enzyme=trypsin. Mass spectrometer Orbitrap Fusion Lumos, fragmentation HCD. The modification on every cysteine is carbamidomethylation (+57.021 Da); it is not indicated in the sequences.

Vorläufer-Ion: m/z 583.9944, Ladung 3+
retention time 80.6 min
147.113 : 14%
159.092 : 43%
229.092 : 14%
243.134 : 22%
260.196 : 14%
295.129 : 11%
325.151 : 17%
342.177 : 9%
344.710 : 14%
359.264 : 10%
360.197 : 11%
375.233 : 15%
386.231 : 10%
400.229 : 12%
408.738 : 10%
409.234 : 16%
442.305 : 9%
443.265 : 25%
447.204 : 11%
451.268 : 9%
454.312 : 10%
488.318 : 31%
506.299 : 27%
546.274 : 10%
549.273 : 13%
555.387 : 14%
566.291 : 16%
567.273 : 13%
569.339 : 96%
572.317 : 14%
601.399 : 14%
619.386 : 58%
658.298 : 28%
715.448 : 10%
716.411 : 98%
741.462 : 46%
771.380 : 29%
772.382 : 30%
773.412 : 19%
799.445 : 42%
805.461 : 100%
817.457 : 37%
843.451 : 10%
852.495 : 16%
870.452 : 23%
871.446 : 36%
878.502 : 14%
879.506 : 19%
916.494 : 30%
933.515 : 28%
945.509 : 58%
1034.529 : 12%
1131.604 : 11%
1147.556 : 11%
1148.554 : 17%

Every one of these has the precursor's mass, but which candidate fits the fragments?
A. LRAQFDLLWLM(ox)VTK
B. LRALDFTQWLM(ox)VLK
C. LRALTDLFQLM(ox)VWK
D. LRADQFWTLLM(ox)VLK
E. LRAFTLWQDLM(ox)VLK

LRALDFTQWLM(ox)VLK (B). Matched b and y ions by option: 2 for A, 15 for B, 2 for C, 7 for D and 7 for E.

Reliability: 99%
Marked peaks:
| m/z | ion |
|---|---|
| 147.113 | y1 |
| 159.092 | Imm-W |
| 260.196 | y2 |
| 359.264 | y3 |
| 360.197 | int. LM(ox)V |
| 400.229 | b7-18^2 |
| 409.234 | b7^2 |
| 442.305 | y4-64 |
| 447.204 | int. WLM(ox) |
| 454.312 | b4 |
| 506.299 | y4 |
| 546.274 | int. WLM(ox)V |
| 555.387 | y5-64 |
| 566.291 | b9^2 |
| 569.339 | b5 |
| 619.386 | y5 |
| 716.411 | b6 |
| 741.462 | y6-64 |
| 799.445 | b7-18 |
| 805.461 | y6 |
| 817.457 | b7 |
| 916.494 | y7-17 |
| 933.515 | y7 |
| 945.509 | b8 |
| 1131.604 | b9 |